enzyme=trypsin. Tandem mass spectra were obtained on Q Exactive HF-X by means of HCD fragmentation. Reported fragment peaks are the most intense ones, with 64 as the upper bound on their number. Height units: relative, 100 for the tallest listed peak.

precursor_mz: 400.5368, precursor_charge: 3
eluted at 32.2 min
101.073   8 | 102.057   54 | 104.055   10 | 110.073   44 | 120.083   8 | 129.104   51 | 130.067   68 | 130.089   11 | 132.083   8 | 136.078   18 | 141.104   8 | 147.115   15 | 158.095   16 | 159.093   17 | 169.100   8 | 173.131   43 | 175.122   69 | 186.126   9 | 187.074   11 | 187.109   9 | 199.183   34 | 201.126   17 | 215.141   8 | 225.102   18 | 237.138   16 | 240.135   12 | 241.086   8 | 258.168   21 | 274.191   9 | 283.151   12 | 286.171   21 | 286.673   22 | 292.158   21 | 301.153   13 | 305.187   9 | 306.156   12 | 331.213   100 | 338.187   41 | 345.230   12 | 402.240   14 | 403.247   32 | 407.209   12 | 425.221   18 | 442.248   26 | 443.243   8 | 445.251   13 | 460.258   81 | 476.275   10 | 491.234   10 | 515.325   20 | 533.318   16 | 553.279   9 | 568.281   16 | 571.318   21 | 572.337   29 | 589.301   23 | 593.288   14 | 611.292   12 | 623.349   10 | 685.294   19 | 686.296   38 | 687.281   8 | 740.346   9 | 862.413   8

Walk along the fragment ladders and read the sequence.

Precursor: m/z 400.5368; charge: 3+; neutral mass: 1198.589 Da.

The y ladder begins at 19.018 (water plus a proton) and is read from the C-terminus:
y1 175.122: +156.104 = R
y2 274.191: +99.069 = V
y3 331.213: +57.022 = G
y4 460.258: +129.045 = E
y5 589.301: +129.043 = E
y7 862.413: +273.112 = a gap that fits C(+57.02) + L/I, or S + W (order open)
End of the y ladder to MH+: 337.18 = a gap that this step does not resolve

b-ion series, N-terminus onward, starting at 1.007 (a proton):
b2 201.126: +200.119 = a gap that fits L/I + S, or T + V (order open)
b3 338.187: +137.061 = H
b4 425.221: +87.034 = S
b6 740.346: +315.125 = a gap that fits E + W (order open)

Between the cleavages of b 425.221 and y 589.301, by the precursor mass: 186.08 = W

Sequence with mass gaps: [200.119]HSWEEGVR.

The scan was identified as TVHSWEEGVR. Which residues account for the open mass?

TV accounts for the 200.119 gap (calc. 200.116).
Peptide mass: 1198.573 Da (calculated).

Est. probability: 0.99
What each peak is:
y3 331.21
y4 460.26
y1 175.12
Imm-E 102.06
Imm-H 110.07
a2 173.13
b3 338.19
y4-H2O 442.25
y5 589.30
b4 425.22
internal-HS 225.10
Imm-W 159.09
b2 201.13
y1-NH3 158.10
internal-VH 237.14
b5-H2O 593.29
b4-H2O 407.21
b5 2+ 306.16
internal-EG 187.07
y8-H2O 2+ 491.23
b6 740.35
y2 274.19
y7 862.41